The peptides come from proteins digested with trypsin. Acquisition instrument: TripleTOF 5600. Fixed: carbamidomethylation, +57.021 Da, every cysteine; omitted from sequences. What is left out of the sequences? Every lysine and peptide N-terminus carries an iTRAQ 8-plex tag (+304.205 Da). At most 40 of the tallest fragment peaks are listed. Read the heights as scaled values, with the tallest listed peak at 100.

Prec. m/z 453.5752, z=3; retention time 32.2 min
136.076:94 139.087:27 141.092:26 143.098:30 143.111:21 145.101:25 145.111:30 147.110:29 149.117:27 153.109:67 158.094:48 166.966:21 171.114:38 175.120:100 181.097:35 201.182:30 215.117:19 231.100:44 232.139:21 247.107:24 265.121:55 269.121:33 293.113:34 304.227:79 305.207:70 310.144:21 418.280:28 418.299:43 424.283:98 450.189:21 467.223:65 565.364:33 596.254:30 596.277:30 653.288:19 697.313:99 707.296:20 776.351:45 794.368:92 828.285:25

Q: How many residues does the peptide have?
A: Its length is 8 residues.

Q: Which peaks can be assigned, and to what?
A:
m/z 175.120: y1+
m/z 467.223: y3+
m/z 596.277: y4+
m/z 697.313: y5+
m/z 794.368: y6+
m/z 565.364: b2+
m/z 158.094: y1-NH3+
m/z 776.351: y6-H2O+
m/z 424.283: a1+
m/z 231.100: internal TE
m/z 293.113: internal EY
m/z 136.076: imm Y

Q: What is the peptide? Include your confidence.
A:
* FLPTEYER (near certain, 98%)

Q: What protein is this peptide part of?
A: Formin like 1 (FMNL1, A0ABI7WYB4), residues 774 to 781.

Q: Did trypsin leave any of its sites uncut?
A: No site was missed.

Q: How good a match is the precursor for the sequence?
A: The deviation from the calculated m/z of 453.5801 is -10.8 ppm.

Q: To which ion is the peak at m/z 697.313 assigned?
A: m/z 697.313 is labelled y5+, which refers to the last 5 residues (TEYER), charge 1+.